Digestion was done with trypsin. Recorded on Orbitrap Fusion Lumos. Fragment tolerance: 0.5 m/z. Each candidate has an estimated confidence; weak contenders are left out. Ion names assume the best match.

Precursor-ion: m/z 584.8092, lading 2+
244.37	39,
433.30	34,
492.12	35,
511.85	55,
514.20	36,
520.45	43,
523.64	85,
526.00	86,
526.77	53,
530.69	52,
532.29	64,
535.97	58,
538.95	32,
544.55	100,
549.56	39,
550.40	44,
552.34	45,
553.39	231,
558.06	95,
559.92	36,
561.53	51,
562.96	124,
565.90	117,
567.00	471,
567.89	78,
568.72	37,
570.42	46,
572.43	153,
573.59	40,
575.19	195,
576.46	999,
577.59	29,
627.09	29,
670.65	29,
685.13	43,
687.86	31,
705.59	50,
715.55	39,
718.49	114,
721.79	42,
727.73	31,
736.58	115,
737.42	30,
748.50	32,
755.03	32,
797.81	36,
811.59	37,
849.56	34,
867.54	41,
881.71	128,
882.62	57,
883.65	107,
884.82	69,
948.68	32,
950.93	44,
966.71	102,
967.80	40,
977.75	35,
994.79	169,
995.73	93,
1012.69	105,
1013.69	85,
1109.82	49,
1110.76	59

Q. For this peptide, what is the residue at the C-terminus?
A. It is arginine (R).

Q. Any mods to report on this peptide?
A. Negative.

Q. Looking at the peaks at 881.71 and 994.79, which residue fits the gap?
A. Observed difference: 113.08. Matching residue: leucine or isoleucine (L/I). Residue mass: 113.08.

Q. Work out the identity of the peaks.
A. 520.45 y4-H2O | 718.49 b6 | 736.58 y6 | 737.42 y6 13C | 881.71 b7 | 882.62 b7 13C | 883.65 y7 | 884.82 y7 13C | 994.79 b8 | 995.73 b8 13C | 1012.69 y8 | 1013.69 y8 13C

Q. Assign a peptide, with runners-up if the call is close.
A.
#1 REFPTSYIR, very high, 98%

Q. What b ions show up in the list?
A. b6, b7 and b8.

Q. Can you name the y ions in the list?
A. y6, y7 and y8.

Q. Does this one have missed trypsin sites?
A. Count: 1. Location: after R1.